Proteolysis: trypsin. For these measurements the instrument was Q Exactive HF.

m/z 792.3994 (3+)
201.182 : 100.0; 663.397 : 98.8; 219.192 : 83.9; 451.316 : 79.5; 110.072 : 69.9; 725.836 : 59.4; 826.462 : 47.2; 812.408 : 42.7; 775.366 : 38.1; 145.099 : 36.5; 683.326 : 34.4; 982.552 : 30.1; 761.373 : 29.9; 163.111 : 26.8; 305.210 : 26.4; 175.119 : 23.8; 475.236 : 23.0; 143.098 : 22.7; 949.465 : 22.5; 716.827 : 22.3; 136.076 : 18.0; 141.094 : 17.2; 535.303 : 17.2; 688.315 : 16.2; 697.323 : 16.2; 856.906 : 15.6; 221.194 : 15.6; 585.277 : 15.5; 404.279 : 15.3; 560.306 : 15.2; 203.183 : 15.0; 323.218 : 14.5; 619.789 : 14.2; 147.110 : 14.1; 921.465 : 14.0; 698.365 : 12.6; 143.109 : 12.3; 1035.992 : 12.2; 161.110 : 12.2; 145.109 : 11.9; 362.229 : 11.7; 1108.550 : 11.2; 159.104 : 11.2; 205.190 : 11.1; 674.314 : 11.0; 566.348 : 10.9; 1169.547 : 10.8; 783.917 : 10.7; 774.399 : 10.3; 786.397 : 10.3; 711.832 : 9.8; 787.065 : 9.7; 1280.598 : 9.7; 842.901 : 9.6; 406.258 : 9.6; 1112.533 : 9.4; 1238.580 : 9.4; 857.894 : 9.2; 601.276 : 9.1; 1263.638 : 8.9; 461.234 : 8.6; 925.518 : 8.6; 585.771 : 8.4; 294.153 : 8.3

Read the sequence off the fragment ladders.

The precursor's neutral mass is 2374.176 Da, given m/z 792.3994 and charge 3+.

y fragments, read from the C-terminus, starting with one water and one proton (19.018):
y1 451.316: +432.298 = K(+304.21)
y2 566.348: +115.032 = D
y3 663.397: +97.049 = P
y4 826.462: +163.065 = Y
y5 925.518: +99.056 = V
y6 982.552: +57.034 = G
MH+ minus the last y ion: 1392.63 = residues left unassigned

b ladder (N-terminus first), start = proton (1.007):
b1 406.258: +405.251 = T with the terminal +304.21
b2 535.303: +129.045 = E
b3 698.365: +163.062 = Y
b4 812.408: +114.043 = N
b5 949.465: +137.057 = H
b6 1112.533: +163.068 = Y
b7 1169.547: +57.014 = G

Between the cleavages of b 1169.547 and y 982.552, by the precursor mass: 224.09 = a gap that may be H + S (this step gives no order)

Result: (itraq8)-TEYNHYG<224.09>GVYPDK(itraq8), incomplete where a mass is shown.

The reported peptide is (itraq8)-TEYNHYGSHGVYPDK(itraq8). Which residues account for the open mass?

The gap of 224.09 is SH, calculated 224.091.
Total: 2374.180 Da calculated, 2374.176 Da from the precursor.

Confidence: firm, 99%
Annotated peaks: y1 451.32; y2 566.35; y3 663.40; y4 826.46; y5 925.52; y6 982.55; y7++ 560.31; y9 1263.64; b1 406.26; b2 535.30; b3 698.37; b4 812.41; b5 949.47; b5++ 475.24; b6 1112.53; b7 1169.55; b7++ 585.28; b9++ 697.32; b10++ 725.84; b11++ 775.37; b12++ 856.91; b8-H2O 1238.58; b8-H2O++ 619.79; b9-H2O++ 688.32; b10-H2O++ 716.83; a5 921.47; precursor-H2O+++ 786.40; internal-HGV 294.15; Imm-H 110.07; Imm-Y 136.08; intact tag 305.21